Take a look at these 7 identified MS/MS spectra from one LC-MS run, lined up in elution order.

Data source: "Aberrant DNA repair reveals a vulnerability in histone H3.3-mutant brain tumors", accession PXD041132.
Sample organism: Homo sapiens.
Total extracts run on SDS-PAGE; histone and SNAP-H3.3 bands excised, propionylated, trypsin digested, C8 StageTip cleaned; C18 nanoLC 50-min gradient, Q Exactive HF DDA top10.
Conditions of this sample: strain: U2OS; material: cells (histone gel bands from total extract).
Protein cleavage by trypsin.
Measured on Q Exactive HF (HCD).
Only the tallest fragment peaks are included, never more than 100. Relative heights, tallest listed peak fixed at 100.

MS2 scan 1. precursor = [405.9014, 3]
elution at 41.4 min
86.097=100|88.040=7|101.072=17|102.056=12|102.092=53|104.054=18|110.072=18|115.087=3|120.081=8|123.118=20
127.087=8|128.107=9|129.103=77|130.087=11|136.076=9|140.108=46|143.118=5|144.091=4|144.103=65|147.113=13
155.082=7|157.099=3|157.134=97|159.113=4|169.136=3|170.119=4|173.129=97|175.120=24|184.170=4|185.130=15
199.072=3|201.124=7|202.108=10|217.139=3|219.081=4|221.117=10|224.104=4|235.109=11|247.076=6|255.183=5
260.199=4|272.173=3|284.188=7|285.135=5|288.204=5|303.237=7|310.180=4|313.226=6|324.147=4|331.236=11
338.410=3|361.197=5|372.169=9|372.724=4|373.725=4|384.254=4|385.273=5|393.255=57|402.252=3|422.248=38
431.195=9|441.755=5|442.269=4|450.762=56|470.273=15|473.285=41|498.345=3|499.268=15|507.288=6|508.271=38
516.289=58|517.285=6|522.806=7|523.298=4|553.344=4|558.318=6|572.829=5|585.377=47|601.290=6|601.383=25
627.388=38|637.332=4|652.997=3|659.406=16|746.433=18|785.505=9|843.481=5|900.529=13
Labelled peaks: y1 +R (175.120); y2 +I (288.204); y3 +N (402.252); y4 +A (473.285); y5 +K (601.383); y6 +K(prop) (785.505); y6(2+) (393.255); y7 +D (900.529); y7(2+) (450.762); y8(2+) +M (516.289); y9(2+) +I (572.829); b2 +AI (185.130); b4 +MD (431.195); y7-H2O(2+) (441.755); y8-H2O(2+) (507.288); a2 (157.134); Imm-L/I (86.097); Imm-D (88.040); Imm-M (104.054)
Interpretation: AIMDK(prop)KANIR (prob. 90%)
Modifications: propionylation on K5
Bonds covered: 9 of 9
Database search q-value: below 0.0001

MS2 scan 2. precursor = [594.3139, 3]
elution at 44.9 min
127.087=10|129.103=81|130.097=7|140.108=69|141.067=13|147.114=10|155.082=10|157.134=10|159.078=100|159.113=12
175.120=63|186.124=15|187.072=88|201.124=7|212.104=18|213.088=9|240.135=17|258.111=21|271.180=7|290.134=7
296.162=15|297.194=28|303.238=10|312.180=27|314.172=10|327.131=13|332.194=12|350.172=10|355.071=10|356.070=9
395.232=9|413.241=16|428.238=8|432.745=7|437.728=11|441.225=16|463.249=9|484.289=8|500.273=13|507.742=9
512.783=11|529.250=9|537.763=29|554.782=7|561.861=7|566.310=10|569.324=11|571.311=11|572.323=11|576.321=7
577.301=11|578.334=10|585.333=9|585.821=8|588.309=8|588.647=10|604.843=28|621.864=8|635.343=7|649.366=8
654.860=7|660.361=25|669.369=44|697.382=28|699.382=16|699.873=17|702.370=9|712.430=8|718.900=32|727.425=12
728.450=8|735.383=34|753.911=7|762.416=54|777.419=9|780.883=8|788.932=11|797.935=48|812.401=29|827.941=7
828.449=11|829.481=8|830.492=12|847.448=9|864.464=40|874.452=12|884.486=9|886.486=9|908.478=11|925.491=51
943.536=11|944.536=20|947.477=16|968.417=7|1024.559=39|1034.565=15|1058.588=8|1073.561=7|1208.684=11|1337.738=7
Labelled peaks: y1 +R (175.120); y2 +H (312.180); y3 +E (441.225); y4 +K (569.324); y5 +Q (697.382); y6 +D (812.401); y7 +L (925.491); y7(2+) (463.249); y8 +V (1024.559); y8(2+) (512.783); y9 +K(prop) (1208.684); y9(2+) (604.843); y10(2+) +E (669.369); y11(2+) +V (718.900); y12(2+) +S (762.416); y13(2+) +A (797.935); b2 +DA (187.072); b3 +A (258.111); b13(2+) (735.383); y10-H2O(2+) (660.361); y13-H2O(2+) (788.932); b4-H2O (327.131); a2 (159.078); prec-H2O(3+) (588.309); internal EK(prop)-H2O (296.162); internal EK(prop) (314.172); internal VEK(prop)-H2O (395.232); internal VEK(prop) (413.241); internal SVEK(prop) (500.273); prec-H2O(3+)+i (588.647)
Interpretation: DAASVEK(prop)VLDQKEHR (prob. 90%)
Modifications: propionylation on K7
Bonds covered: 13 of 14
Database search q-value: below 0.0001

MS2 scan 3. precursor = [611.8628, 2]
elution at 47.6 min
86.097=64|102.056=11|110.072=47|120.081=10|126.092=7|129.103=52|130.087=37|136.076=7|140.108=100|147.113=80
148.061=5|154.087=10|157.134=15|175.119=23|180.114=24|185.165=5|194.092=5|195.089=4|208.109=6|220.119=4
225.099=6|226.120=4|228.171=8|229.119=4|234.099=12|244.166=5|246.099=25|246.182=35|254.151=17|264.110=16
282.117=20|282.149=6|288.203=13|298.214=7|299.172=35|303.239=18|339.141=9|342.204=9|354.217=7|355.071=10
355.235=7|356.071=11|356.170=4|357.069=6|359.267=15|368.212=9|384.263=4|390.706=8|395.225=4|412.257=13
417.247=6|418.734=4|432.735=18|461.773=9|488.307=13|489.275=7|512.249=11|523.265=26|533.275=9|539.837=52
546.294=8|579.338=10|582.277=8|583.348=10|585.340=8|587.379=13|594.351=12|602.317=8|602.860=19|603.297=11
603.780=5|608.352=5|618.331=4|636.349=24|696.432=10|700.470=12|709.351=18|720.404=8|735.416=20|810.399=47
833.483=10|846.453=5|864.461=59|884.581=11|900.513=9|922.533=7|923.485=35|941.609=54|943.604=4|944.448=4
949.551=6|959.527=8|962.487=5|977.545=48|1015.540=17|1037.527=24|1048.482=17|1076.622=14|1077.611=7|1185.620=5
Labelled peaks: y1 +K (147.113); y2 +V (246.182); y3 +L (359.267); y4 +E (488.307); y5 +V (587.379); y6 +I (700.470); y7 +K(prop) (884.581); y8 +G (941.609); y9(2+) +H (539.837); y10(2+) +S (583.348); b3 +GSH (282.117); b4 +G (339.141); b5 +K(prop) (523.265); b6 +I (636.349); b7 +V (735.416); b7(2+) (368.212); b8 +E (864.461); b8(2+) (432.735); b9 +L (977.545); b9(2+) (489.275); b10 +V (1076.622); y1-H2O (129.103); y1-NH3 (130.087); y2-H2O (228.171); b3-H2O (264.110); b6-H2O (618.331); b8-H2O (846.453); b9-H2O (959.527); a6 (608.352); a9 (949.551); prec-H2O(2+) (602.860); internal HG (195.089); internal SH (225.099); internal VE (229.119); internal K(prop)I (298.214); internal IVE (342.204); internal GK(prop)I (355.235); Imm-L/I (86.097); Imm-E (102.056); Imm-H (110.072)
Interpretation: GSHGK(prop)IVELVK (prob. 90%)
Modifications: propionylation on K5
Bonds covered: 10 of 10
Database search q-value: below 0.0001

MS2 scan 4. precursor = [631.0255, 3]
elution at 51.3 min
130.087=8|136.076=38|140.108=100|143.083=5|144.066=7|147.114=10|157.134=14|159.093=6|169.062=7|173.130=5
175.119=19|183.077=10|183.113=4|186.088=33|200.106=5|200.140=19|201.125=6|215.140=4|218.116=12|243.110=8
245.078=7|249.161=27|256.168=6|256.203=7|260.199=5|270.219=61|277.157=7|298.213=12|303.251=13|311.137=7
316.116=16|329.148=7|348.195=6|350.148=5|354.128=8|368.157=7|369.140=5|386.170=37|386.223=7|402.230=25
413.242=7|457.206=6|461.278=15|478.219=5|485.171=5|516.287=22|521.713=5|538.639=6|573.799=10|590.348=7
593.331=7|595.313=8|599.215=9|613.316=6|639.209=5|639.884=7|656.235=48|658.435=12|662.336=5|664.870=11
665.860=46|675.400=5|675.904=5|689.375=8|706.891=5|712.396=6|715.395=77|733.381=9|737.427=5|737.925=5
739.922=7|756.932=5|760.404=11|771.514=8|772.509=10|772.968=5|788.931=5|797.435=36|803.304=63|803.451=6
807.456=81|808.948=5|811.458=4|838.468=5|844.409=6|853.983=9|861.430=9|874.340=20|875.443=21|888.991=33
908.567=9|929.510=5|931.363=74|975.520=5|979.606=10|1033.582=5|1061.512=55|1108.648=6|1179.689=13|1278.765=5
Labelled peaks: y1 +K (147.114); y6 (658.435); y7 +L (771.514); y8 +H (908.567); y9 +A (979.606); y10 +E (1108.648); y11 +A (1179.689); y11(2+) (590.348); y12 +V (1278.765); y12(2+) (639.884); y13(2+) +A (675.400); y14(2+) +E (739.922); y15(2+) +D (797.435); y16(2+) +L (853.983); b2 +K(prop)L (298.213); b3 +D (413.242); b5 +EA (613.316); b6 +V (712.396); y1-NH3 (130.087); y15-NH3(2+) (788.931); b5-H2O (595.313); a1 (157.134); a2 (270.219); y13(2+)+i (675.904)
Interpretation: K(prop)LDEAVAEAHLGKLNVK (prob. 90%)
Modifications: propionylation on K1
Bonds covered: 12 of 16
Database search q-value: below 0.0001

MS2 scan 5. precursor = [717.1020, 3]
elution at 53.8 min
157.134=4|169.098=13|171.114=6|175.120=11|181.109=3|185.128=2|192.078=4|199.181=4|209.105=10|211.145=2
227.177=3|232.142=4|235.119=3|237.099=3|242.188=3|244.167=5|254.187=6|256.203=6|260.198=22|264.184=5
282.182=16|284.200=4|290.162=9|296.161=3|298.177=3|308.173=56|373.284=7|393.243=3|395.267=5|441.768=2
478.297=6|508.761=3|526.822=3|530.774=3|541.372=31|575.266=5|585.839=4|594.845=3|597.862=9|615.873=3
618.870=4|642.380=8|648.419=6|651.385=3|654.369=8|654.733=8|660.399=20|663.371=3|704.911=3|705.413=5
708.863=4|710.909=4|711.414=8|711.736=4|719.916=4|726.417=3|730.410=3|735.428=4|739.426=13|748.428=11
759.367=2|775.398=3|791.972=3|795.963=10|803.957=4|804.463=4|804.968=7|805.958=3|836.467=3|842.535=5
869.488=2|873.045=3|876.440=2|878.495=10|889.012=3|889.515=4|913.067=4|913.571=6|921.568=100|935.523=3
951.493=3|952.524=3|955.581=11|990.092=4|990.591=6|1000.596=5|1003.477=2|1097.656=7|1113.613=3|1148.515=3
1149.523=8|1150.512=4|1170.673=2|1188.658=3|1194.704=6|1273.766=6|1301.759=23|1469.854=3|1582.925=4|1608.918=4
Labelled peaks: y2 +LK (260.198); y3 +I (373.284); y5 +PA (541.372); y8 +TSI (842.535); y9 +A (913.571); y10 +S (1000.596); y11 +P (1097.656); y12 +P (1194.704); y12(2+) (597.862); y16(2+) (873.045); y17(2+) +P (921.568); y18(2+) +H (990.092); y18(3+) (660.399); b2 +VA (171.114); b3 +H (308.173); b8 (955.581); b8(2+) (478.297); b9(2+) +P (526.822); b11(2+) +PS (618.870); b13(2+) +AT (704.911); b14(2+) +S (748.428); b15 +I (1608.918); b15(2+) (804.968); b17(2+) +PA (889.012); y2-H2O (242.188); y17-NH3(2+) (913.067); b3-H2O (290.162); b14-H2O(2+) (739.426); b15-H2O(2+) (795.963); prec-NH3(3+) (711.414); internal AI-CO (157.134); internal PA (169.098); internal AH-CO (181.109); internal AI (185.128); internal IL-CO (199.181); internal AH (209.105); internal PI (211.145); internal IL (227.177); internal HP (235.119); internal PK(prop)-CO (254.187); internal PK(prop) (282.182); internal SIP (298.177); internal IPAI (395.267); internal PIRPK(prop) (648.419); b13(2+)+i (705.413); b17(2+)+i (889.515); y18(2+)+i (990.591)
Interpretation: VAHPIRPK(prop)PPSATSIPAILK (prob. 85%) or something unlisted (prob. 15%)
Modifications: propionylation on K8
Bonds covered: 13 of 19
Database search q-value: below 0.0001

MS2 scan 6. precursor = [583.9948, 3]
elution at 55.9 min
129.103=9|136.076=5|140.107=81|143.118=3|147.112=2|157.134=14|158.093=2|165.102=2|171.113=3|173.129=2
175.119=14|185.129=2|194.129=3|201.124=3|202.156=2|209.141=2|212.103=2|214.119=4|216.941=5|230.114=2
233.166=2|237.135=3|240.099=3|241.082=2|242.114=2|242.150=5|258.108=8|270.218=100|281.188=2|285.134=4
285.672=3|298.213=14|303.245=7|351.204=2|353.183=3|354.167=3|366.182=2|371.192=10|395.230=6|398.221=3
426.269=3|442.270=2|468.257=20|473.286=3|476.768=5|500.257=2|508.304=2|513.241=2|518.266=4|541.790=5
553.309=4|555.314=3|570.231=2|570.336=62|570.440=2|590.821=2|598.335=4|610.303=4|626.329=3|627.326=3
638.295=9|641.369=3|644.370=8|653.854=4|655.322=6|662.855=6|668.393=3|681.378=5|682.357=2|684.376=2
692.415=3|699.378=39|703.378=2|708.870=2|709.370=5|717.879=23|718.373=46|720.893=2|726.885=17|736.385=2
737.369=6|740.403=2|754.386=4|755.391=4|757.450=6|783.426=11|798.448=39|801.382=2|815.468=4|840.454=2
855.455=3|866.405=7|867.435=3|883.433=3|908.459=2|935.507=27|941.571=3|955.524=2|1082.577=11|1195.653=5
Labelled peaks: y1 +R (175.119); y4 +GLQ (473.286); y5 +P (570.336); y5(2+) (285.672); y6 +E (699.378); y7 +V (798.448); y8 +H (935.507); y8(2+) (468.257); y9 +F (1082.577); y9(2+) (541.790); y10 +L (1195.653); y10(2+) (598.335); y11(2+) +E (662.855); y12(2+) +Q (726.885); y13(2+) +I (783.426); b2 +K(prop)I (298.213); b3 +Q (426.269); b4 +E (555.314); b5 +L (668.393); b6 +F (815.468); b7(2+) +H (476.768); b9(2+) +VE (590.821); y1-NH3 (158.093); y5-NH3 (553.309); y6-NH3 (682.357); y11-H2O(2+) (653.854); y12-H2O(2+) (717.879); y12-NH3(2+) (718.373); b2-NH3 (281.188); a1 (157.134); a2 (270.218); internal GL-CO (143.118); internal GL (171.113); internal HV-CO (209.141); internal QE-CO (230.114); internal HV (237.135); internal QE-H2O (240.099); internal IQ (242.150); internal QE (258.108); internal FH (285.134); internal IQE-H2O (353.183); internal IQE (371.192); internal LFH (398.221)
Interpretation: K(prop)IQELFHVEPGLQR (prob. 90%)
Modifications: propionylation on K1
Bonds covered: 11 of 13
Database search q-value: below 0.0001

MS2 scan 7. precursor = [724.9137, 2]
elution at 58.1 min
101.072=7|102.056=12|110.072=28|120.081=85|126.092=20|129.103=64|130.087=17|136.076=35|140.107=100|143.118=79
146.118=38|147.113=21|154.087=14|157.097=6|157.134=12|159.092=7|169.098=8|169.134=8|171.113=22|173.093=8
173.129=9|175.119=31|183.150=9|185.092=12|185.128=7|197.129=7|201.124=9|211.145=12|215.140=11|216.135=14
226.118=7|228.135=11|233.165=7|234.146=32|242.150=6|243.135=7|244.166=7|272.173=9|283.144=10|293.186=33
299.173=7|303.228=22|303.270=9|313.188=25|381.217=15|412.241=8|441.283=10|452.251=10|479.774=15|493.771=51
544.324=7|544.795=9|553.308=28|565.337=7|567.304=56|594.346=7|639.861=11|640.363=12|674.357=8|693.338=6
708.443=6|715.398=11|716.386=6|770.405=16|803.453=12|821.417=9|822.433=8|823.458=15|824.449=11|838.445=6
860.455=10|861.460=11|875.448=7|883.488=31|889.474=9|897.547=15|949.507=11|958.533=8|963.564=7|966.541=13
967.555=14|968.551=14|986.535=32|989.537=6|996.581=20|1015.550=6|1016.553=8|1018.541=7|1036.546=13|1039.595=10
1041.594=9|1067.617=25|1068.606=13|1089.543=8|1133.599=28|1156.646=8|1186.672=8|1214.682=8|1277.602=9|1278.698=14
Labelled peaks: y1 +K (147.113); y2 +S (234.146); y3 +F (381.217); y4 +A (452.251); y5 +I (565.337); b6 (770.405); b7 +I (883.488); b8 +I (996.581); b9 +A (1067.617); b10 +F (1214.682); y1-H2O (129.103); y1-NH3 (130.087); y2-H2O (216.135); prec-H2O(2+) (715.398); Imm-E (102.056); Imm-F (120.081)
Interpretation: RLLEEEIIAFSK isolated at M+1 (prob. 99%)
Modifications: none
Bonds covered: 6 of 11
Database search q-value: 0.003